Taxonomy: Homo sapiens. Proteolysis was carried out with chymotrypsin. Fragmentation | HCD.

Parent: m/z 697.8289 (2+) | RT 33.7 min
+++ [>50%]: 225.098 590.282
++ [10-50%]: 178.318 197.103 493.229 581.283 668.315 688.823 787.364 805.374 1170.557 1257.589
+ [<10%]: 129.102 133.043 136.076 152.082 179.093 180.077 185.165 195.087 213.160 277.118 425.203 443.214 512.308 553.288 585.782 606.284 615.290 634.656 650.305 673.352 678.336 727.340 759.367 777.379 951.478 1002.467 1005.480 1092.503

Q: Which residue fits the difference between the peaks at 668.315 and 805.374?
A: Delta = 137.059; match: histidine (H) (residue mass 137.059).

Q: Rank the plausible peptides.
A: HSPAFQHPPTEF - 0.99

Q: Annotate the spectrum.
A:
590.282  y5
225.098  b2
1170.557  y10
787.364  b7-H2O
581.283  internal PAFQH
805.374  b7
688.823  parent-H2O(2+)
197.103  a2
493.229  y4
1257.589  y11
668.315  b6
727.340  y6
777.379  a7
1002.467  y8
425.203  internal PPTE
650.305  b6-H2O
606.284  b11-H2O(2+)
615.290  b11(2+)
678.336  internal PAFQHP
585.782  y10(2+)
277.118  y2-H2O

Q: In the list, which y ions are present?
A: y4, y5, y6, y8, y10 and y11.